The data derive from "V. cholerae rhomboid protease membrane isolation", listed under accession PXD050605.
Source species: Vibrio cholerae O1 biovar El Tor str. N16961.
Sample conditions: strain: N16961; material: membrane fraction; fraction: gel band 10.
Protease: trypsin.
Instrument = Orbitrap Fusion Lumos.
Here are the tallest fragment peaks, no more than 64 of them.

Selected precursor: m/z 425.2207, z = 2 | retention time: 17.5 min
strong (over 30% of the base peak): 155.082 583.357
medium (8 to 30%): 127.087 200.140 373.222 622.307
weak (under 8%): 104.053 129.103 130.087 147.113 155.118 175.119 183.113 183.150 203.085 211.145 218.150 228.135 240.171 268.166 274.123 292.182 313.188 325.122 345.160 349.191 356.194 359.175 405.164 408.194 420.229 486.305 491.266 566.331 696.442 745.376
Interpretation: NLMAAMAK 99%
Modifications: none; Formula: C35H64N10O10S2; Precursor error: +2.4 ppm; Backbone bonds with an ion: 6 of 7; From protein: Sec translocon accessory complex subunit YajC (VC_0742, Q9KTY8); Position in protein: 50-57; Species: Vibrio cholerae; Residues whose order the peaks leave open: N1-L2
Fragment matches:
| m/z | ion |
|---|---|
| 147.113 | y1 |
| 218.150 | y2 |
| 349.191 | y3 |
| 420.229 | y4 |
| 491.266 | y5 |
| 622.307 | y6 |
| 228.135 | b2 |
| 359.175 | b3 |
| 129.103 | y1-H2O |
| 130.087 | y1-NH3 |
| 200.140 | a2 |
| 104.053 | imm(M) |
Further peaks fit a co-eluting peptide: GPIPLPTR, 2+, precursor 425.76. Ions: b2 155.082, y1 175.119, b3 268.166, y3 373.222, y4 486.305, y5 583.357, y6 696.442